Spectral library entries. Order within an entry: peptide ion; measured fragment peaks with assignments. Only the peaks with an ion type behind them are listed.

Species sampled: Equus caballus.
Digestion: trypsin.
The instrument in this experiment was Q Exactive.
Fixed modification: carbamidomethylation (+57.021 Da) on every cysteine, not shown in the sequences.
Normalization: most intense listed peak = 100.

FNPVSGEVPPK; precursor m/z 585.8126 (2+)
[102.055] 13 [immonium E]
[120.081] 100 [immonium F]
[129.102] 21 [y1-H2O]
[130.086] 9 [y1-NH3]
[147.113] 15 [y1]
[169.134] 46 [internal-PV-CO]
[197.129] 20 [internal-PV]
[201.124] 6 [internal-EV-CO]
[226.155] 4 [y2-H2O]
[229.118] 4 [internal-EV]
[234.123] 5 [a2]
[244.165] 28 [y2]
[245.092] 12 [b2-NH3]
[262.119] 20 [b2]
[274.103] 6 [internal-SGE]
[284.161] 6 [internal-PVS]
[323.207] 4 [y3-H2O]
[341.218] 97 [y3]
[373.172] 6 [internal-VSGE]
[440.287] 6 [y4]
[455.255] 4 [y9 2+]
[470.224] 10 [internal-PVSGE]
[569.294] 7 [internal-PVSGEV]
[626.351] 4 [y6]
[713.383] 19 [y7]
[812.453] 5 [y8]
[909.502] 7 [y9]
Probability: 0.99